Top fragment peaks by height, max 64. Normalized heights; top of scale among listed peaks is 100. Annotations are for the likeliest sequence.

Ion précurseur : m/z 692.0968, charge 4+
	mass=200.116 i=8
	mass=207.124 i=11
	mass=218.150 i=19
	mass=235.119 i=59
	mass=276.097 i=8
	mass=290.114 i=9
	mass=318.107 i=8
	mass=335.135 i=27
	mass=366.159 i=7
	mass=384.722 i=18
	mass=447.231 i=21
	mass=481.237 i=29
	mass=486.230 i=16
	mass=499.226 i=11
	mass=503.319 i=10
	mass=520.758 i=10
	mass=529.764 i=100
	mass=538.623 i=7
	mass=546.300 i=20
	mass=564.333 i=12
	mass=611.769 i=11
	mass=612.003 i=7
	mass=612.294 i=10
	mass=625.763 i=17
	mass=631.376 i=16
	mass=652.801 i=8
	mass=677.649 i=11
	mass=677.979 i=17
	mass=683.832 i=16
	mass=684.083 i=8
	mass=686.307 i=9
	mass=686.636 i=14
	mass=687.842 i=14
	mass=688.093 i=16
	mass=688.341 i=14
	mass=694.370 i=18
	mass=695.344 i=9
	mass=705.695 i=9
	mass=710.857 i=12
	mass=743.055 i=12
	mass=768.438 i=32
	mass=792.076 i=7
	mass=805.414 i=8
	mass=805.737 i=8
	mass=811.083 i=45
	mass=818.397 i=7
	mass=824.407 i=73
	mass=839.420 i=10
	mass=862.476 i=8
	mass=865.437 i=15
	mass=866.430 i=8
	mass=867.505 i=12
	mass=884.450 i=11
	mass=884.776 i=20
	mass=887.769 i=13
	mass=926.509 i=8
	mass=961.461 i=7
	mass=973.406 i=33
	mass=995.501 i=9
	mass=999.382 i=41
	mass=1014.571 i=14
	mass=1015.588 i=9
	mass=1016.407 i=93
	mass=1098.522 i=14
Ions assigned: 811.083: y_21+++ | 768.438: y_7 | 335.135: b_3 | 884.776: y_23+++ 13C | 218.150: y_2 | 384.722: y_7++ | 631.376: y_6 | 688.093: p-NH3++++ 13C | 865.437: y_22+++ | 688.341: p-NH3++++ 13C2 | 687.842: p-NH3++++ | 1014.571: y_9 | 743.055: y_19+++ | 564.333: y_10++ | 867.505: y_8 | 884.450: y_23+++ | 503.319: y_5 | 318.107: b_3-NH3 | 538.623: y_14+++ | 792.076: y_20+++
Potential peptides:
  NGYGFINRDDNKEDIFVHQTAIAK - high
Monoisotopic mass: 2764.3569 Da
Intensity explained: 29%
Taxon: Nematostella vectensis
Precursor neutral mass: 2764.358 Da
Residues whose order the peaks leave open: I6-D10, N11-D14, T20-I22, A23-K24

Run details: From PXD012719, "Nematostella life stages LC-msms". Biological source: Nematostella vectensis. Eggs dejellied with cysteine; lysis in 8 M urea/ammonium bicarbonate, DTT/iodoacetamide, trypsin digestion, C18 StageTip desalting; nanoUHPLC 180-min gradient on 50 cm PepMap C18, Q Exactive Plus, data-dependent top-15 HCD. Digest: trypsin. Peptides were fragmented with HCD.